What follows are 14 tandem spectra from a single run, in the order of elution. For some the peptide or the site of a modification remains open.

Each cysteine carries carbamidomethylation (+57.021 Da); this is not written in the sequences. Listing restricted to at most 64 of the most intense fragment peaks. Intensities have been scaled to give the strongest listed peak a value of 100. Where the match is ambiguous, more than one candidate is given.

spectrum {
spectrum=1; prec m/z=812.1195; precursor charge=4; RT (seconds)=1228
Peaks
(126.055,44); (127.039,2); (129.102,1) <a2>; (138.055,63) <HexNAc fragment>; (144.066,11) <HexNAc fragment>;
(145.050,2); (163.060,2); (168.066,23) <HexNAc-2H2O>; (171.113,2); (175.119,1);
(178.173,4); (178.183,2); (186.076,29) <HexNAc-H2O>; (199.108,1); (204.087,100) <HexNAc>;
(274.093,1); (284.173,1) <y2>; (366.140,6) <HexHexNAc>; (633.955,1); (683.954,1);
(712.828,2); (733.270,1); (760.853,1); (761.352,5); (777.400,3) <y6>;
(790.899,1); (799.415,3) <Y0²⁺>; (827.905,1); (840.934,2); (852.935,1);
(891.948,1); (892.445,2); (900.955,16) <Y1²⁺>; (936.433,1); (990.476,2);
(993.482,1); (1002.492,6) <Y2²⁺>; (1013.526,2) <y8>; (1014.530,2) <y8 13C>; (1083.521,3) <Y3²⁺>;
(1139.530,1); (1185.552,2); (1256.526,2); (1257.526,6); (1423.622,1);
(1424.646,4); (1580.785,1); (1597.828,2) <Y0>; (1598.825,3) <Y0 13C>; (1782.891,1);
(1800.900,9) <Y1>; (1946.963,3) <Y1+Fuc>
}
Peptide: VGNNTVHVHQEVHK carrying about 1648 Da of N-glycan of unsettled composition (0.90)

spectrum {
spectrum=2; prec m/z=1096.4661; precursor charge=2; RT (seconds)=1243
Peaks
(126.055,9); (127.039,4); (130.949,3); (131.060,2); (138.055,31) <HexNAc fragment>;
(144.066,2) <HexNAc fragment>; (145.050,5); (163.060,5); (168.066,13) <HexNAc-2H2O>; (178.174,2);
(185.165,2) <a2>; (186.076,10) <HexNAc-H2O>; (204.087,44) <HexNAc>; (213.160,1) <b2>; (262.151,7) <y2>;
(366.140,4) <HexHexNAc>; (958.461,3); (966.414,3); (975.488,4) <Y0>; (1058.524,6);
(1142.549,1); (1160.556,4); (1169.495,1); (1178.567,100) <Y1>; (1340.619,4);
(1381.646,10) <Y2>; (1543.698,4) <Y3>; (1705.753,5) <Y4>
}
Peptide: VLSAGGNDSR with an N-glycan of about 1216 Da, composition not settled (0.90)

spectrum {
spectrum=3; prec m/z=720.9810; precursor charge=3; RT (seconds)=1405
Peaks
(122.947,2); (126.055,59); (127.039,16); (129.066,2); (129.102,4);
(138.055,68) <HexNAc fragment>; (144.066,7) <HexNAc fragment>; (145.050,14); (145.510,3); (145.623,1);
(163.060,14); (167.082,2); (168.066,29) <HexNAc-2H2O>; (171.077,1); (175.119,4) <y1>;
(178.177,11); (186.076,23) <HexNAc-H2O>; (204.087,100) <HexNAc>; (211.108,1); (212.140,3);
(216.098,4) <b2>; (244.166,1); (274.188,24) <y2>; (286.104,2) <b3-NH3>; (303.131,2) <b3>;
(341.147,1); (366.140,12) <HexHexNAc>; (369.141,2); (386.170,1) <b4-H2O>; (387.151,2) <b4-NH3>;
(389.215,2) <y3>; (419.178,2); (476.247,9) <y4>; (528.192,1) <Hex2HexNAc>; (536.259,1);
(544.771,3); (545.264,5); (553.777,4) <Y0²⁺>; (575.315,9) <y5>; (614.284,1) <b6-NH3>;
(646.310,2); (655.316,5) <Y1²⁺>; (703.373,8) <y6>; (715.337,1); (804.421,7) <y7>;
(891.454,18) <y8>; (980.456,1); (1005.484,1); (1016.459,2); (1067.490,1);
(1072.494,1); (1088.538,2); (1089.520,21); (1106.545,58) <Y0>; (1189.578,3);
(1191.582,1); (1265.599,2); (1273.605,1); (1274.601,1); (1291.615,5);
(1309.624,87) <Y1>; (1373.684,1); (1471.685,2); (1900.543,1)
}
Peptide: TN(+1054.37)STQVSDVR (0.90)
PTMs: an N-glycan of composition HexNAc2Hex4 on N2; Monoisotopic mass: 2159.9064 Da; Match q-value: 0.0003

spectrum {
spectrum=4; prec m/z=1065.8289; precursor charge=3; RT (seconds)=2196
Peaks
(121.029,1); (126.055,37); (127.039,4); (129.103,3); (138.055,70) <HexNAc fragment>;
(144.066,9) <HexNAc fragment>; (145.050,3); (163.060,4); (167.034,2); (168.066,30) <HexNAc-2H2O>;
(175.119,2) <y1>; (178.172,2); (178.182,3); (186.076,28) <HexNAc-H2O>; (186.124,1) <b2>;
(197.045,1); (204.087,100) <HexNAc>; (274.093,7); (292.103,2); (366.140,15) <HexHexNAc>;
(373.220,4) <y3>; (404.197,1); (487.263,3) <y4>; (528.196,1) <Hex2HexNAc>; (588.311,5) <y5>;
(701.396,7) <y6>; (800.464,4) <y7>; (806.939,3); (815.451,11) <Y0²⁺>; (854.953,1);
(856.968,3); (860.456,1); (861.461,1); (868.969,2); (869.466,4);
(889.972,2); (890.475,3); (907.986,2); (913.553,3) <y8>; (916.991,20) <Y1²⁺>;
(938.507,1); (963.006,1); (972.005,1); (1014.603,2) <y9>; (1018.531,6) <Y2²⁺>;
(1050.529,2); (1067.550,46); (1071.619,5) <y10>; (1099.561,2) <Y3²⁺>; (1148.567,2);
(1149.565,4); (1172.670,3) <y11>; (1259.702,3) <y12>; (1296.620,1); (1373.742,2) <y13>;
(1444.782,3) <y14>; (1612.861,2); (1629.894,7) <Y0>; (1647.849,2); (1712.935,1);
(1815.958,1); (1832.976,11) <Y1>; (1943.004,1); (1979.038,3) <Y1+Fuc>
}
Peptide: GKANSTGTLVITNPTR, glycosylated (about 1566 Da of glycan, composition uncertain) (0.90)

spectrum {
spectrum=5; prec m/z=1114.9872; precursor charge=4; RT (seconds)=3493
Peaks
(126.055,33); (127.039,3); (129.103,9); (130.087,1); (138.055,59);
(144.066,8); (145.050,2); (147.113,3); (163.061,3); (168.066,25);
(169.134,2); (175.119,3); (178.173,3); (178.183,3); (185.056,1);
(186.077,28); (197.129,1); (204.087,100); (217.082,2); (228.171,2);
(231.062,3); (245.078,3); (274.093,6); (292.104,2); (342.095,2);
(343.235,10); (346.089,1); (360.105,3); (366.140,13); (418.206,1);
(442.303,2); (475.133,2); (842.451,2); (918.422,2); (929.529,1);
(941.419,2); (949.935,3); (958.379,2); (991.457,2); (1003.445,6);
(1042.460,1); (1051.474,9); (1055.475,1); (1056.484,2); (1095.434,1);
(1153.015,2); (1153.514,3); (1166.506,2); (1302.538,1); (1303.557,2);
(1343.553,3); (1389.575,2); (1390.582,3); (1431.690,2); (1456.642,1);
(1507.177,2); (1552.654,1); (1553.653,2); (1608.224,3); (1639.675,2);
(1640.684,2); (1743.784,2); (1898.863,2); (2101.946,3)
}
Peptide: unidentified

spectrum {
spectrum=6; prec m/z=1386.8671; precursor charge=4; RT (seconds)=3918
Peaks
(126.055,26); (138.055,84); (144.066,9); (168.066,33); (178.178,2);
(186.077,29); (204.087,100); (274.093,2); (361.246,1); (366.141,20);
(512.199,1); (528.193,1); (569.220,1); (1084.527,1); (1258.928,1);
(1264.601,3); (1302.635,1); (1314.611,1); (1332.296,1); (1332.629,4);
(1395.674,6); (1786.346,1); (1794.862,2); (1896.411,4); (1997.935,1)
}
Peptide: unidentified

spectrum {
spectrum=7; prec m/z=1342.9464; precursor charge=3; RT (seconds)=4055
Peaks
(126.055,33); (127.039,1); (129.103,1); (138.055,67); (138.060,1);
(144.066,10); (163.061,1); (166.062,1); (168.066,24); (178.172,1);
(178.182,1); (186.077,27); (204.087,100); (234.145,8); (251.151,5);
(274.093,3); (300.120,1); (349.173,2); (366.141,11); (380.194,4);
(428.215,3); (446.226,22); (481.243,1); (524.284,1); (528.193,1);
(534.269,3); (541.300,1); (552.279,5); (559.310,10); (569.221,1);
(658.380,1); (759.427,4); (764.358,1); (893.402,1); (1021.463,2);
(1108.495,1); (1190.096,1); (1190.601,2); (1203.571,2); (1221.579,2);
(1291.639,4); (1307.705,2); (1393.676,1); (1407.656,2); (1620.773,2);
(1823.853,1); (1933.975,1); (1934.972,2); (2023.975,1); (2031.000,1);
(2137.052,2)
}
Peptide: no peptide assigned

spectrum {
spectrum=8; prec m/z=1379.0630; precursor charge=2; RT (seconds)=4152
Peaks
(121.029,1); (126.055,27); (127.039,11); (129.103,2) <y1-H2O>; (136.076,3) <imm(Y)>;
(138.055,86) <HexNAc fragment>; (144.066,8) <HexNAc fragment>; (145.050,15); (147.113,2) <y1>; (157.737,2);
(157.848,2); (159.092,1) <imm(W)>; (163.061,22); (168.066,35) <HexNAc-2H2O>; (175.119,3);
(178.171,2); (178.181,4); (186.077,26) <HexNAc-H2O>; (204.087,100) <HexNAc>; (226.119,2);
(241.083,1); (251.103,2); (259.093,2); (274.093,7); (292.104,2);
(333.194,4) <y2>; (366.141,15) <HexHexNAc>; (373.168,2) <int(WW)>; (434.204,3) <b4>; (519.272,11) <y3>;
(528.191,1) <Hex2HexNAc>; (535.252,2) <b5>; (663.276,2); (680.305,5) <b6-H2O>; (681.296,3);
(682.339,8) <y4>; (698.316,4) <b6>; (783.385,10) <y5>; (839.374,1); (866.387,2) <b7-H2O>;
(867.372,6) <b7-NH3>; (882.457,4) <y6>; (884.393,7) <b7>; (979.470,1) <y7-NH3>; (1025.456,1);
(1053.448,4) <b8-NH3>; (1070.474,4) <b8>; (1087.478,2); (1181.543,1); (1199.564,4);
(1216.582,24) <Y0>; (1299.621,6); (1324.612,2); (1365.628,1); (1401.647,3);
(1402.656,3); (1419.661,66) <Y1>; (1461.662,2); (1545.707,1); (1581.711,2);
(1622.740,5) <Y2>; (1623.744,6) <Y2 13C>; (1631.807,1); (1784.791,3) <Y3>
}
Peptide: GYNVTYWWK with an N-glycan of about 1541 Da, composition not settled (0.90)

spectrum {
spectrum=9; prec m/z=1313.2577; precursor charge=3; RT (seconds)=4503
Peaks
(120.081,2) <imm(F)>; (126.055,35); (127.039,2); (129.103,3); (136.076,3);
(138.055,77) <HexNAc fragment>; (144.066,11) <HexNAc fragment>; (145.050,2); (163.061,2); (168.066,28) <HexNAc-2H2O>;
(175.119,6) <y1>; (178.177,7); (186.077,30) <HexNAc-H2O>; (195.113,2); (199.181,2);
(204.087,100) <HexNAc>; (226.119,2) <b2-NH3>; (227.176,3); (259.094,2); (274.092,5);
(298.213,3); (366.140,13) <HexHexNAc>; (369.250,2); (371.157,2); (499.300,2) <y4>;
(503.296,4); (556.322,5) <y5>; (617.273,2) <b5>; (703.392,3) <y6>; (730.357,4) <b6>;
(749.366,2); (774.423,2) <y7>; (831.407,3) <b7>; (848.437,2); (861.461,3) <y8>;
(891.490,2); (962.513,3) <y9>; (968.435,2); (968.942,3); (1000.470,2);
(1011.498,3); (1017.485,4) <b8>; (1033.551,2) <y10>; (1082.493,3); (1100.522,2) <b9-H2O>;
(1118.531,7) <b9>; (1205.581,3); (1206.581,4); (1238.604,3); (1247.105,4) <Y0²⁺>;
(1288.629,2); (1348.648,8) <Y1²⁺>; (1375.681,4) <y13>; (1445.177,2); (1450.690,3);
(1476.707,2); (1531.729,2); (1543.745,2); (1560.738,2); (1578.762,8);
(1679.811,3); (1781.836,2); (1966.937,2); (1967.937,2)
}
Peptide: KNNMEITWTPMNATSAFGPNLR with an N-glycan of about 1445 Da, composition not settled (0.90)

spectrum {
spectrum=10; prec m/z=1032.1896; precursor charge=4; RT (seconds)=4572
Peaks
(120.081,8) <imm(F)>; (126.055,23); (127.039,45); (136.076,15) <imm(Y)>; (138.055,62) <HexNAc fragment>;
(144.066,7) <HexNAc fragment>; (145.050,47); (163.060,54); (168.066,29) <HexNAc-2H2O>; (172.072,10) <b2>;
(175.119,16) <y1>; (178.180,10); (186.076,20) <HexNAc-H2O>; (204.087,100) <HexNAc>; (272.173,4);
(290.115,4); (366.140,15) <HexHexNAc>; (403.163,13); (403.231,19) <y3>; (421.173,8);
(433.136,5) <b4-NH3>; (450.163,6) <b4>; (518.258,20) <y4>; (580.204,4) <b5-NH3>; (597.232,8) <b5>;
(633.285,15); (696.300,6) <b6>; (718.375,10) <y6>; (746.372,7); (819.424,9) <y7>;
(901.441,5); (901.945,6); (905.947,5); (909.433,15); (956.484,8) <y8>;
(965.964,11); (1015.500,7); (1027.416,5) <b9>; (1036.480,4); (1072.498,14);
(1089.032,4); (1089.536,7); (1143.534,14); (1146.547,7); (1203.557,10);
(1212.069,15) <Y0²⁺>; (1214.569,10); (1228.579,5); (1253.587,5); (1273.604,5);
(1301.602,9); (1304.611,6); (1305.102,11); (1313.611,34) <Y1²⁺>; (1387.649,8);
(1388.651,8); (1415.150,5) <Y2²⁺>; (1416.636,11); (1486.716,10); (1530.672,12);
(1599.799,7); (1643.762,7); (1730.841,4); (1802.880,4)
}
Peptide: GNYDFVEAMIVNN(+1702.58)HTSLDVER (0.90)
PTMs: an N-glycan of composition HexNAc2Hex8 on N13; Monoisotopic mass: 4124.7037 Da; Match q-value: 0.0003

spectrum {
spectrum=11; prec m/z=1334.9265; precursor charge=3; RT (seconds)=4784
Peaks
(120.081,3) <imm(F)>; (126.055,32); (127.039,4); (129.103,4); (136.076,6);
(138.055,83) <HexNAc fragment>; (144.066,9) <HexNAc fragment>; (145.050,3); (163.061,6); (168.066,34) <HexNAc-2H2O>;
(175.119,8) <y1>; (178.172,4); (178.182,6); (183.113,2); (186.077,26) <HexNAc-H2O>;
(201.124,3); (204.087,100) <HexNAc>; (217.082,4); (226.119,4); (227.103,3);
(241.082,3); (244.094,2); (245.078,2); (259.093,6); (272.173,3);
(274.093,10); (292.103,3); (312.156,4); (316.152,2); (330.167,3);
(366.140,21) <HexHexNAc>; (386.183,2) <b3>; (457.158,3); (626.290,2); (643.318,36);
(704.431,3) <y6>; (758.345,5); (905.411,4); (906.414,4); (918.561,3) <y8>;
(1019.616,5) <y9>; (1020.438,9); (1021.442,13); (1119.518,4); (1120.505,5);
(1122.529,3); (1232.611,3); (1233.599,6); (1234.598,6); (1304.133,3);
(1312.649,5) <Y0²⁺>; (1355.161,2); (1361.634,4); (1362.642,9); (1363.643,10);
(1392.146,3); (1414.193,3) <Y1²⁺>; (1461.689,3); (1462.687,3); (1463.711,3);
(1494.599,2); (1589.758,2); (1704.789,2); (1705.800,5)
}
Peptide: TFHETLNCCGSNALTTLTTTILR plus an N-glycan near 1378 Da; its composition is open (0.90)

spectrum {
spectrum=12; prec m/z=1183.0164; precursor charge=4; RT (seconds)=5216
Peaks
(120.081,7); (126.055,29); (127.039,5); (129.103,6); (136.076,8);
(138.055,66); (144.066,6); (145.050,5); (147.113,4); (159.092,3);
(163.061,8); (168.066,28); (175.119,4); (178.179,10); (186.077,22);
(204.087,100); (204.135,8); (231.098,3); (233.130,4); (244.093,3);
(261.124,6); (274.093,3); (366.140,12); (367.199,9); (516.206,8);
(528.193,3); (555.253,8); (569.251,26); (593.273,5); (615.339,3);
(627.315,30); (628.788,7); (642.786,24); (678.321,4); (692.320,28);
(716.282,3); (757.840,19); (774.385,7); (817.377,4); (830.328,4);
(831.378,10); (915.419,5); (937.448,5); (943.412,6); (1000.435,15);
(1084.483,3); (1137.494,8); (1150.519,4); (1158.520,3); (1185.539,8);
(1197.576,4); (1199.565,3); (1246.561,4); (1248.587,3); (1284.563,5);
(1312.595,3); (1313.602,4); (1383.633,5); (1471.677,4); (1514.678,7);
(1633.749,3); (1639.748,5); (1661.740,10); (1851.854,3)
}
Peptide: no reliable match

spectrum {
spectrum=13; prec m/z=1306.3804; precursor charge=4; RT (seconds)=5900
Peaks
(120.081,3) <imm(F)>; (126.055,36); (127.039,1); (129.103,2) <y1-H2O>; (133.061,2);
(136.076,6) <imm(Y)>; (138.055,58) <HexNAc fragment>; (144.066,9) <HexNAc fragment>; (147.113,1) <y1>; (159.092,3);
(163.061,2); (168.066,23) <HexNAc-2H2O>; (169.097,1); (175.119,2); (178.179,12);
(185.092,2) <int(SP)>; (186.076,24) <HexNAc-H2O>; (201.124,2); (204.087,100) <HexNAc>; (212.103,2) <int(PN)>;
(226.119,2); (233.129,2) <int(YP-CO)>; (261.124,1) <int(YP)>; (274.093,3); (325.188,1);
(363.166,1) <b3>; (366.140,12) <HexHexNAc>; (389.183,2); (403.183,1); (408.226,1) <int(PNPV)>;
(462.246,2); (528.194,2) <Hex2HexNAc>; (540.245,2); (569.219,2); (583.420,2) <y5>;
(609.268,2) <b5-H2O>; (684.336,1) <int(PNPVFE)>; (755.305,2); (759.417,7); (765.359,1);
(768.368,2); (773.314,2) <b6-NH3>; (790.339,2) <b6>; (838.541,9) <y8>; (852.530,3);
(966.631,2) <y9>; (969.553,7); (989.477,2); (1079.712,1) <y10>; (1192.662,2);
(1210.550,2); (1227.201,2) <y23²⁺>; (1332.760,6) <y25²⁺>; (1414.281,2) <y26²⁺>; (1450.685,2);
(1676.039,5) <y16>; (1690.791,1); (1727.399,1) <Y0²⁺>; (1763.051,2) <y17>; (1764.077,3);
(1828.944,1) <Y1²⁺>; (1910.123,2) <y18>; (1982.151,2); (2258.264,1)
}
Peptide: TNFTYYPNPVFEAFSPSGILELKPGTPIILK plus an N-glycan near 1769 Da; its composition is open (0.90)

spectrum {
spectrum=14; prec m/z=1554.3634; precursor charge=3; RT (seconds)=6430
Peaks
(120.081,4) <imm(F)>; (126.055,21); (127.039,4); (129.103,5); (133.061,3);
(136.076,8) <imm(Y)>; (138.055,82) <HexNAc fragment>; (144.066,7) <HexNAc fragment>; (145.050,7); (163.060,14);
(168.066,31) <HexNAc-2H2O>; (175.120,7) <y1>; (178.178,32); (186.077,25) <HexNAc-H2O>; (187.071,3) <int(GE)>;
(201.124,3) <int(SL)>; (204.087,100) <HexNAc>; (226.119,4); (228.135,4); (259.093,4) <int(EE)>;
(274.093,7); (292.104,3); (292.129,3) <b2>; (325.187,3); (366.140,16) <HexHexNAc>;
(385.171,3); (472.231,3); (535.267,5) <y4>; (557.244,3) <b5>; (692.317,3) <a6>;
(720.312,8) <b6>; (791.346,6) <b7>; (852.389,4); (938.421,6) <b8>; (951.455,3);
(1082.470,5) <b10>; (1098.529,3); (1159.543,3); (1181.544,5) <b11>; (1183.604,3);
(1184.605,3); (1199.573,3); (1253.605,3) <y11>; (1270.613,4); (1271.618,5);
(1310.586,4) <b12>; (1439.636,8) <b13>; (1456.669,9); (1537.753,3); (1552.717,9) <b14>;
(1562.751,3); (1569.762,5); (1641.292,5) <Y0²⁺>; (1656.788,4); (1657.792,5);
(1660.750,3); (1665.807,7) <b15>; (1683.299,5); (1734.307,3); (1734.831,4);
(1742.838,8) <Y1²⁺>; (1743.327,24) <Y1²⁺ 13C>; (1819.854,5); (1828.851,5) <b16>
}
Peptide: YQAHGYAFSGVEELLYSLGEATFVNMTQR with an N-glycan of about 1379 Da, composition not settled, taking the precursor as the M+1 isotope peak (0.90)

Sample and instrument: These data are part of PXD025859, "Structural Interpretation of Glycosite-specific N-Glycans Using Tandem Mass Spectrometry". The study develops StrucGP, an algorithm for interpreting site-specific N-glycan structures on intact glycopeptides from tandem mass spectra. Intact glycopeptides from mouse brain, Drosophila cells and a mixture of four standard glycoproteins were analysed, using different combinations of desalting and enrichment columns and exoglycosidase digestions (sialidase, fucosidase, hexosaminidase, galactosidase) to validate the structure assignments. Conditions of this sample: organism: Mus musculus; material: brain; treatment: untreated; extract: MAX glycopeptide enrichment. Digested with trypsin. Instrument used: Orbitrap Fusion Lumos. Fragmentation used: HCD.